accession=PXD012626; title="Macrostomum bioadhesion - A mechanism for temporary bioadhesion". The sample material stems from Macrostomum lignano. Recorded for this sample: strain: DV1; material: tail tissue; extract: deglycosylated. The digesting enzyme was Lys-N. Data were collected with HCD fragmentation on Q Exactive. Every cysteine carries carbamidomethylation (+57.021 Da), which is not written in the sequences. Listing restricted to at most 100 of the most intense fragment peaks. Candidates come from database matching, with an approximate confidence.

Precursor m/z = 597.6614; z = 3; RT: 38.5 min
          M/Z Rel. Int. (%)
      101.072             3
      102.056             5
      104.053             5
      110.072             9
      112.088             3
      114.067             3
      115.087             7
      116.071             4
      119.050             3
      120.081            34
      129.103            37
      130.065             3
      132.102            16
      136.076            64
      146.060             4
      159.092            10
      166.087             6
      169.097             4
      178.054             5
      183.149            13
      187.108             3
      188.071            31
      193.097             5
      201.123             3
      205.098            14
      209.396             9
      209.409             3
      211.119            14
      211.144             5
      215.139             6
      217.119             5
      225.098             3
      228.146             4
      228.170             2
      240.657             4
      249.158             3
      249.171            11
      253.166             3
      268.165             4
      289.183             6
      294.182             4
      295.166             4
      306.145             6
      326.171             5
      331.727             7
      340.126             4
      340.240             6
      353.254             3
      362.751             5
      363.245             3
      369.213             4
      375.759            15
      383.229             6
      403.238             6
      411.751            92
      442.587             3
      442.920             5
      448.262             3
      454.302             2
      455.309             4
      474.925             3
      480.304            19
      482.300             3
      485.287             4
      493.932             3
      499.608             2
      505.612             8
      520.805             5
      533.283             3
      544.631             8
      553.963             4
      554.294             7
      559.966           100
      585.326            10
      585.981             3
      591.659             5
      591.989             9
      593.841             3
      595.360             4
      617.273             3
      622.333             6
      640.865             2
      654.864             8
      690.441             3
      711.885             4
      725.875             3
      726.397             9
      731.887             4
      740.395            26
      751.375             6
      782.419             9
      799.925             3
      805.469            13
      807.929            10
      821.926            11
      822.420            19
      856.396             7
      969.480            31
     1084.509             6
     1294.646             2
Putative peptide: ARLRPIDFAERNGYI (prob. 99%)
Mods: none; Precursor error: +2.0 ppm; Cleavages seen: 10 of 14; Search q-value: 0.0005; Precursor neutral mass: 1789.962 Da; Cleavage: one end was not made by the enzyme
Annotation: Imm-E at 102.056 | Imm-R-17 at 112.088 | Imm-F at 120.081 | y(1) at 132.102 | Imm-Y at 136.076 | internal-PI-28 at 183.149 | b(2)-17 at 211.119 | internal-PI at 211.144 | b(2) at 228.146 | b(4)-17^2 at 240.657 | b(4)^2 at 249.171 | b(5)-17^2 at 289.183 | y(2) at 295.166 | internal-PID at 326.171 | b(7)-17^2 at 403.238 | b(7)^2 at 411.751 | b(4)-17 at 480.304 | b(8)^2 at 485.287 | b(9)^2 at 520.805 | b(10)^2 at 585.326 | p-18^3 at 591.659 | p-17^3 at 591.989 | y(5) at 622.333 | b(11)-17^2 at 654.864 | b(6)-17 at 690.441 | b(12)-17^2 at 711.885 | y(12)^2 at 725.875 | b(13)-17^2 at 740.395 | y(6) at 751.375 | y(13)^2 at 782.419 | b(7)-17 at 805.469 | b(14)-17^2 at 821.926 | y(7) at 822.420 | y(8) at 969.480 | y(9) at 1084.509 | y(11) at 1294.646